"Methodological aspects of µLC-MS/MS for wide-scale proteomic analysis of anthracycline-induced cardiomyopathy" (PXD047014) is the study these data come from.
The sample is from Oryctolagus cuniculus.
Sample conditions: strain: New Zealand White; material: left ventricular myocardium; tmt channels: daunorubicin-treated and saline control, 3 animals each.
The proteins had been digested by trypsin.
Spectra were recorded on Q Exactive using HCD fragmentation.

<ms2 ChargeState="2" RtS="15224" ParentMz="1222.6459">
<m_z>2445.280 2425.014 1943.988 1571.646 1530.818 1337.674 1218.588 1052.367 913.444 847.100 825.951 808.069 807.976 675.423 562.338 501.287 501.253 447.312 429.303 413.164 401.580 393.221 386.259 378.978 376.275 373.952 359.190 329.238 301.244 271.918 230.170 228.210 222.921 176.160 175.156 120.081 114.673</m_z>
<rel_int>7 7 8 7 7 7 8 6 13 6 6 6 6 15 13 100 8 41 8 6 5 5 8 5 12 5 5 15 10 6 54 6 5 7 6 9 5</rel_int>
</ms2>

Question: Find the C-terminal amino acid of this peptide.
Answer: The residue is lysine (K).

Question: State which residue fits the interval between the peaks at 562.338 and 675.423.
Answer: The gap is 113.085, which matches leucine or isoleucine (L/I), residue mass 113.084.

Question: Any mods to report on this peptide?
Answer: Yes: a TMT 6/10/11-plex tag on the N-terminus and a TMT 6/10/11-plex tag on K19.

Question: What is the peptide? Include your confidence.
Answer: [TMT6plex]-VGDPAEDFGTFFSAVIDAK[TMT6plex], near certain, 99%

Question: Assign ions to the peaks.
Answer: {"120.081": "immonium F", "230.170": "tag ion", "301.244": "a1", "329.238": "b1", "376.275": "y1", "386.259": "b2", "413.164": "internal-DPAE", "429.303": "y2-H2O", "447.312": "y2", "501.287": "b3", "562.338": "y3", "675.423": "y4", "913.444": "b7", "1218.588": "b10", "1943.988": "y16"}

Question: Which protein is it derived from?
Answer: Multifunctional fusion protein (ALDH4A1, G1T970), residues 424 to 442.